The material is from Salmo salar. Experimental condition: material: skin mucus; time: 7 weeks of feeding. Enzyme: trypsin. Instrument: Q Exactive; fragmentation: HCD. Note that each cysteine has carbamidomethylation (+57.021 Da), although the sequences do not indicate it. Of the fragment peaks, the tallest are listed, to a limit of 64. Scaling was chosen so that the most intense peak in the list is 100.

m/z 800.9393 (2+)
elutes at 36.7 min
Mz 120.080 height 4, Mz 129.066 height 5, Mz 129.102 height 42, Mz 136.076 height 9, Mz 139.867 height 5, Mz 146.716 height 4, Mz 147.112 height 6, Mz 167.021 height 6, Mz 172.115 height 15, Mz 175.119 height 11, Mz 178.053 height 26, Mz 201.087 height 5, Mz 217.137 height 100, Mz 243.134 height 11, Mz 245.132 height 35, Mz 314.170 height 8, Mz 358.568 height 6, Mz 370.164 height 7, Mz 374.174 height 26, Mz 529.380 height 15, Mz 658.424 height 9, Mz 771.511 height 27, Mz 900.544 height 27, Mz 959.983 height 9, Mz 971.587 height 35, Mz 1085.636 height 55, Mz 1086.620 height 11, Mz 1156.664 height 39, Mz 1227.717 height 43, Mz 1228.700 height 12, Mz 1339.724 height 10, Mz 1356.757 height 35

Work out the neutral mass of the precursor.
1599.864 Da [(m/z − 1.00728) × 2].

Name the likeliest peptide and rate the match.
MLEAANAELELKIR 0.99

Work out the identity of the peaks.
175.119  y1
201.087  int EA
217.137  a2
243.134  int LE
245.132  b2
314.170  int LEA
374.174  b3
529.380  y4
658.424  y5
771.511  y6
900.544  y7
971.587  y8
1085.636  y9
1156.664  y10
1227.717  y11
1339.724  y12-NH3
1356.757  y12

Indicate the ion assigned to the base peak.
The peak at m/z 217.137 belongs to a2, i.e. the first 2 residues (ML), charge 1+, minus CO.

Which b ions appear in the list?
b2 and b3.